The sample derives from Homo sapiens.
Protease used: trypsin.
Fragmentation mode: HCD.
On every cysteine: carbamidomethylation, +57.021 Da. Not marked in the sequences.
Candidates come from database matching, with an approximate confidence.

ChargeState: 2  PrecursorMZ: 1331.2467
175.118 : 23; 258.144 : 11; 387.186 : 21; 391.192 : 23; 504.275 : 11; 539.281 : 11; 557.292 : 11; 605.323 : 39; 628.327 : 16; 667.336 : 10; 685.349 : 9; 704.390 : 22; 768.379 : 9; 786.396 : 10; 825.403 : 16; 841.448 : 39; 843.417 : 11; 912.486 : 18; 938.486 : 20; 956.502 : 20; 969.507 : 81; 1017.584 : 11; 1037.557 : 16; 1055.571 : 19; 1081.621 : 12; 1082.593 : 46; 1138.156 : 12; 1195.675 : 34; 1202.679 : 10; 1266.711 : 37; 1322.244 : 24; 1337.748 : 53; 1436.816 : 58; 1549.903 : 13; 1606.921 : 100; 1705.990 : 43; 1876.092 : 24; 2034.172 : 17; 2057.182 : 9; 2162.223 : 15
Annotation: 175.118 is y1 | 391.192 is y3 | 504.275 is y4 | 605.323 is y5 | 704.390 is y6 | 841.448 is y7 | 912.486 is y8 | 969.507 is y9 | 1082.593 is y10 | 1195.675 is y11 | 1266.711 is y12 | 1337.748 is y13 | 1436.816 is y14 | 1549.903 is y15 | 1606.921 is y16 | 1705.990 is y17 | 1876.092 is y19 | 2034.172 is y21 | 1017.584 is y21^2 | 2162.223 is y23 | 1081.621 is y23^2 | 1138.156 is y24^2 | 1202.679 is y25^2 | 258.144 is b3 | 387.186 is b4 | 557.292 is b6 | 628.327 is b7 | 685.349 is b8 | 786.396 is b9 | 843.417 is b10 | 956.502 is b11 | 1055.571 is b12 | 2057.182 is b23 | 539.281 is b6-H2O | 667.336 is b8-H2O | 768.379 is b9-H2O | 825.403 is b10-H2O | 938.486 is b11-H2O | 1037.557 is b12-H2O | 1322.244 is parent-H2O^2
Rank 1: SAVELGAGTGLVGIVAALLGAHVTITDR
Conf.: secure, 99%
Calculated mass: 2660.4861 Da
Precursor mass error: -2.7 ppm
Intensity explained: 100%
Bond coverage: 24 of 27
From protein: Protein N-lysine methyltransferase METTL21A (METTL21A, Q8WXB1)
Observed mass: 2660.479 Da